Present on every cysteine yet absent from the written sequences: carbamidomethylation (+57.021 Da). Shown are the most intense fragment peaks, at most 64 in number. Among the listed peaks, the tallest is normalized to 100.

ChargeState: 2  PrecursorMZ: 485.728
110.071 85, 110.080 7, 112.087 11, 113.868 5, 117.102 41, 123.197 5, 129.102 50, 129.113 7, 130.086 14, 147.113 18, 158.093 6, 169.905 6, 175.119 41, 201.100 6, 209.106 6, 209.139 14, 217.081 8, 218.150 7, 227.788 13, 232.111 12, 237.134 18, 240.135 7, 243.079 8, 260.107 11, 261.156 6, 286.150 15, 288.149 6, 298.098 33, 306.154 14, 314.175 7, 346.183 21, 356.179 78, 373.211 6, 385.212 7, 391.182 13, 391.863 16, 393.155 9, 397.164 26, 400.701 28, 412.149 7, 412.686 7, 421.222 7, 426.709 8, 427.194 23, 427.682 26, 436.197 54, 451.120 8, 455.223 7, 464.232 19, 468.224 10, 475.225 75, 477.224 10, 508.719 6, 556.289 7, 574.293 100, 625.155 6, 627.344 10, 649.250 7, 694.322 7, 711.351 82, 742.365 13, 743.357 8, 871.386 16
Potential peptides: {"VCHVENGR": 0.99}
Modifications: only the fixed ones | Explained intensity: 62% | From protein: Muscleblind-like protein 3 (Mbnl3, Q8R003) | Taxon: Mus musculus | Stretches of unproven order: N6-G7
Fragment ions:
y1	175.12
y3	346.18
y4	475.23
y5	574.29
y6	711.35
y6 2+	356.18
y7	871.39
y7 2+	436.20
b2	260.11
b3	397.16
y1-NH3	158.09
y5-H2O	556.29
y6-NH3	694.32
y7-H2O 2+	427.19
y7-NH3 2+	427.68
a2	232.11
internal-HV-CO	209.14
internal-HV	237.13
internal-CH	298.10
imm. H	110.07
imm. R-NH3	112.09
imm. R	129.11

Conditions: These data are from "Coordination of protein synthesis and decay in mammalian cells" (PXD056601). Species: Mus musculus. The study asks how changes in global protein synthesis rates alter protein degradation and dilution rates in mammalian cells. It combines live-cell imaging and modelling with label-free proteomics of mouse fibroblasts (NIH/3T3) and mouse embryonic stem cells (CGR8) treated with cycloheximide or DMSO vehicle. Protease for the digest: trypsin. Measured on Orbitrap Exploris 480 (HCD).